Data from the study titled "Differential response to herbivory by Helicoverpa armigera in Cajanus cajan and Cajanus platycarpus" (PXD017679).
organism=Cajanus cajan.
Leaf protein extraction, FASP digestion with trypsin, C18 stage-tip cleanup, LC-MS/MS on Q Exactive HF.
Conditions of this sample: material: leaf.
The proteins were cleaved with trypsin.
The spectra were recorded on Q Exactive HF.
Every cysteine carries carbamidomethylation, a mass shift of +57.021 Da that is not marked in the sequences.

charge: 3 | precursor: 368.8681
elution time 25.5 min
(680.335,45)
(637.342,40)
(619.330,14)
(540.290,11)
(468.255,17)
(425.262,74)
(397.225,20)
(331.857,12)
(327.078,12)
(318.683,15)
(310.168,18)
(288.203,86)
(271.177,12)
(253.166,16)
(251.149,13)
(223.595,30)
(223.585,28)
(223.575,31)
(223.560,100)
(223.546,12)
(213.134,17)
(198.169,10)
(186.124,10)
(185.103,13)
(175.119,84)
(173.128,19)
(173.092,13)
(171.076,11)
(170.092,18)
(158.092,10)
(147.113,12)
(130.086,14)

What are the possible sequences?
(-17.03)-QSLRPDHIR
Estimated confidence: 99%
Other possibilities: n/a

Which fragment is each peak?
y1	175.119
y2	288.203
y3	425.262
y3^2+	213.134
y4	540.290
y5	637.342
y6^2+	397.225
y8^3+	331.857
b4	468.255
b6	680.335
y1-NH3	158.092
y2-NH3	271.177
y5-H2O	619.330
y5-H2O^2+	310.168
a2	171.076
internal-HI	251.149